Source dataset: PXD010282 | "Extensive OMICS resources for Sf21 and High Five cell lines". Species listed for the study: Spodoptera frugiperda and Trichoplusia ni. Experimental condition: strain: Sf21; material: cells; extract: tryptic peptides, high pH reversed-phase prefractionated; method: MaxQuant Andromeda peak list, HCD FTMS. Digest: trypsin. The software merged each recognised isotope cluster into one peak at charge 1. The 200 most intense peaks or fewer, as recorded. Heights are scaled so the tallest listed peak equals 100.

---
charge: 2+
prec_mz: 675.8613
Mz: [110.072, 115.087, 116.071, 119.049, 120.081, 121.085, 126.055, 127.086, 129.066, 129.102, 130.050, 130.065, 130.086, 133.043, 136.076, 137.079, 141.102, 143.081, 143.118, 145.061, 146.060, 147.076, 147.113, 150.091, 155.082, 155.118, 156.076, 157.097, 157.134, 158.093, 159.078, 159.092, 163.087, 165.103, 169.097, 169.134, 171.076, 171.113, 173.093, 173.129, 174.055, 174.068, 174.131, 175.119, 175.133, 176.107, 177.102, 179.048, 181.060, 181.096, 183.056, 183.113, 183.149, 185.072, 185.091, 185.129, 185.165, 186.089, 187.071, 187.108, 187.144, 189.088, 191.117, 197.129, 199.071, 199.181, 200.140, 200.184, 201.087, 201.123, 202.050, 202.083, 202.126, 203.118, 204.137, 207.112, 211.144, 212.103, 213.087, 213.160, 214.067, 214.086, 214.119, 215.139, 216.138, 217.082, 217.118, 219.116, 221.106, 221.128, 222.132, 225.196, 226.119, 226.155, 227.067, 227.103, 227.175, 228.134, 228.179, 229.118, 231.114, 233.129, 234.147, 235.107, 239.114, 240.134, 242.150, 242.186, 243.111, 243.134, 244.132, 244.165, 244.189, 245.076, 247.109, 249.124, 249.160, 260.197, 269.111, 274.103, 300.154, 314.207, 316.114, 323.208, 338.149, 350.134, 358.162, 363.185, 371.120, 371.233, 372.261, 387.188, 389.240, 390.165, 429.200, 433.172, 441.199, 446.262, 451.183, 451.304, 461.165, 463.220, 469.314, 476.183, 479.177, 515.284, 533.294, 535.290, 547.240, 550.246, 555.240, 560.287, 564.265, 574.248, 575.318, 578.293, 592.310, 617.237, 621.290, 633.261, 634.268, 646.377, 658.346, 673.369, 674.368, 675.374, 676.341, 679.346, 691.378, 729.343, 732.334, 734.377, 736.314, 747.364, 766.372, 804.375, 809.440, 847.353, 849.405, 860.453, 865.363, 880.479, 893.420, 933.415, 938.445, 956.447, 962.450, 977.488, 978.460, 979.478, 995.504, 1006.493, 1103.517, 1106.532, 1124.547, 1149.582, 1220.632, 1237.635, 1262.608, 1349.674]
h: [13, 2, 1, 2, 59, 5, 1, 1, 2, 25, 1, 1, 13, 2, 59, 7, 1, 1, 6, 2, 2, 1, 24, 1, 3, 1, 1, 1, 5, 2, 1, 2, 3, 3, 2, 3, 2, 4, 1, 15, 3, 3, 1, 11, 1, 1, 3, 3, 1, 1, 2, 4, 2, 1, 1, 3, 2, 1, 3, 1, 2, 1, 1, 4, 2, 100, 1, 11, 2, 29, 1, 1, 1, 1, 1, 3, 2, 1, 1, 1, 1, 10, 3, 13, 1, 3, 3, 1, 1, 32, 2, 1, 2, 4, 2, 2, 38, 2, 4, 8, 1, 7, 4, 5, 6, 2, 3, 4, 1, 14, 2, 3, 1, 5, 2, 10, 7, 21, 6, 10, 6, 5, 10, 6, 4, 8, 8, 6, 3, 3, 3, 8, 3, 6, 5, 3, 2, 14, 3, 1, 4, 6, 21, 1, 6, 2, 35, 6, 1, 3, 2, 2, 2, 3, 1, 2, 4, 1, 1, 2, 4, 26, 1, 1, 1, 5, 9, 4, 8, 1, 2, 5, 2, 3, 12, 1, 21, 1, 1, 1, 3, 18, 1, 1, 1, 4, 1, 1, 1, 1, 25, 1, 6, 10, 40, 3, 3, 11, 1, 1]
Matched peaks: y1 +K 147.113 | y2 +L 260.197 | y3 +E 389.240 | y4 +G 446.262 | y5 +S 533.294 | y6 +L 646.377 | y7 +Y 809.440 | y8 +A 880.479 | y9 +D 995.504 | y10 +E 1124.547 | y11 +L 1237.635 | b2 +IL 227.175 | y1-H2O 129.102 | y1-NH3 130.086 | y2-H2O 242.186 | y3-H2O 371.233 | y5-H2O 515.284 | y9-H2O 977.488 | y10-H2O 1106.532 | a2 199.181 | SG internal 145.061 | DA-CO internal 159.078 | LS-CO internal 173.129 | LS-H2O internal 183.113 | DA internal 187.071 | LS internal 201.123 | AY-CO internal 207.112 | LE-CO internal 215.139 | ED-CO internal 217.082 | ED-H2O internal 227.067 | AY internal 235.107 | LE internal 243.134 | ED internal 245.076 | SGE internal 274.103 | GEL internal 300.154 | EDA internal 316.114 | DAY internal 350.134 | LED internal 358.162 | LSGE internal 387.188 | LEDA internal 429.200 | DAYL internal 463.220 | EDAY internal 479.177 | Imm-Y 136.076 | Imm-Y iso1 137.079 | LS-CO internal iso1 174.131 | a2 iso1 200.184 | LS internal iso1 202.126 | b2 iso1 228.179
Best hit: ILEDAYLSGELK
Match confidence: 0.99
Alternative assignments: -
Molecular formula: C61H99N13O21
Precursor error: +0.1 ppm
Share of listed intensity explained: 58%
Cleavages seen: 11 of 11
Order not fixed by the main ion series: none